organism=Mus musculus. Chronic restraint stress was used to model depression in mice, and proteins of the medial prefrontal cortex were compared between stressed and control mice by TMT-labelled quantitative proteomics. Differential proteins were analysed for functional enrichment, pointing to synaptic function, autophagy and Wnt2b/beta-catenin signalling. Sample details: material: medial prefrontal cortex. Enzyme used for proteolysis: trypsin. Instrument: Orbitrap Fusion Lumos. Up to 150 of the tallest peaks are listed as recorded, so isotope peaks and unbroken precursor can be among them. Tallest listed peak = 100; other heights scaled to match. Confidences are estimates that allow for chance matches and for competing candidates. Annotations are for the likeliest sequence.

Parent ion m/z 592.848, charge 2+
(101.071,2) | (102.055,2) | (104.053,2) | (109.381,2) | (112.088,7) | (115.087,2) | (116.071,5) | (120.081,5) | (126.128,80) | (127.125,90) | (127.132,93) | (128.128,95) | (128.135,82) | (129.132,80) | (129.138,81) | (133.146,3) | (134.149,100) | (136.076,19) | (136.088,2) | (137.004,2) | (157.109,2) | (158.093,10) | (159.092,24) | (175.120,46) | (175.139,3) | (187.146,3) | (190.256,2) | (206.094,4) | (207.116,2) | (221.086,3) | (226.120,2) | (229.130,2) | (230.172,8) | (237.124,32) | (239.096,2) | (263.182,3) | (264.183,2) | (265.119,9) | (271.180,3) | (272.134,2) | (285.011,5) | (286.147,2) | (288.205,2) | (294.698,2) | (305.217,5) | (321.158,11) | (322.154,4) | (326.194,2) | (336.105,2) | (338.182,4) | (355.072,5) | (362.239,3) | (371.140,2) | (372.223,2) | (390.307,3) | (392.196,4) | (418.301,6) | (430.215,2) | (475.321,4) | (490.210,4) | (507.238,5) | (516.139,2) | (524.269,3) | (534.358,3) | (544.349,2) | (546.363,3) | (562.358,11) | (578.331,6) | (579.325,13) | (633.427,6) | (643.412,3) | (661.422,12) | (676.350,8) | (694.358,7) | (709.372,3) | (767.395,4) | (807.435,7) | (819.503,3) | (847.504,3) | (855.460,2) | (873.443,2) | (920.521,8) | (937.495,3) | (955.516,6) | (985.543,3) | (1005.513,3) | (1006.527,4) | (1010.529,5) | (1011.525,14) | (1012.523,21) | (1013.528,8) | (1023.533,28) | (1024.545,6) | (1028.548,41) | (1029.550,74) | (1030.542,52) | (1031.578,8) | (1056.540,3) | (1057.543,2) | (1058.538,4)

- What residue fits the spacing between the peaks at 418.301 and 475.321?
  The gap equals 57.020 and corresponds to glycine (G), which has a residue mass of 57.021.

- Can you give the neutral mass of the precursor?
  A neutral mass of 1183.681 Da follows from (m/z − 1.00728) × 2.

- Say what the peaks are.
  y1 = 175.120; y2 = 338.182; y3 = 524.269; y6 = 767.395; b1 = 418.301; b2 = 475.321; b3 = 562.358; b4 = 661.422; b5 = 847.504; y1-H2O = 157.109; y1-NH3 = 158.093; y2-NH3 = 321.158; y3-NH3 = 507.238; b3-H2O = 544.349; b4-H2O = 643.412; a1 = 390.307; a3 = 534.358; a4 = 633.427; a5 = 819.503; immonium R-NH3 = 112.088; immonium Y = 136.076; immonium W = 159.092; cleaved tag = 305.217; reporter = 126.128; reporter = 127.125; reporter = 127.132; reporter = 128.128; reporter = 128.135; reporter = 129.132; reporter = 129.138; reporter = 133.146; reporter = 134.149

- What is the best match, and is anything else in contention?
  1. [+304.2071]-IGSVWYR (prob. 0.90)

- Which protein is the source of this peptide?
  Nuclear receptor-binding protein 2 (Nrbp2, Q91V36), residues 189 to 195.

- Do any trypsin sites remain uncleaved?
  Zero missed sites.